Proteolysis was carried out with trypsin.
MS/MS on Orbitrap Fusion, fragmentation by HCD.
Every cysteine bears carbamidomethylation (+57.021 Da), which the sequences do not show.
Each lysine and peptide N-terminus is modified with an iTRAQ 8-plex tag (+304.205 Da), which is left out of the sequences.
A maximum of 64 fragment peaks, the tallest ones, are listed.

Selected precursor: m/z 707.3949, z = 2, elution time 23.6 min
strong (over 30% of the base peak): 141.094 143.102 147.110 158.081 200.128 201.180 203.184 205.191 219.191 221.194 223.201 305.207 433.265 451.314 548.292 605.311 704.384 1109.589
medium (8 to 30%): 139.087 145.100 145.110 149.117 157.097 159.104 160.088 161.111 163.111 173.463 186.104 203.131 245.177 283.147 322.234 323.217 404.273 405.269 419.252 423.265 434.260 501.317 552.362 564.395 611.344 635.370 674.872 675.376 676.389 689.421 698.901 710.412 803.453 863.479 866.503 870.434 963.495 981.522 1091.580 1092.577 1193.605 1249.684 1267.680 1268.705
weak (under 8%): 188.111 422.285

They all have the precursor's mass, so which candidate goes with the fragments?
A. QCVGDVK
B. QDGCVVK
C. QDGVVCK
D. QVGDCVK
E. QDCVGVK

C. Matched b and y ions stand at 4 for A, 7 for B, 11 for C, 6 for D and 6 for E.

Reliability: secure
Peaks accounted for: 548.292 b2+, 433.265 b1+, 704.384 b4+, 451.314 y1+, 605.311 b3+, 803.453 b5+, 611.344 y2+, 676.389 a4+, 866.503 y5+, 710.412 y3+, 981.522 y6+, 405.269 a1+, 963.495 b6+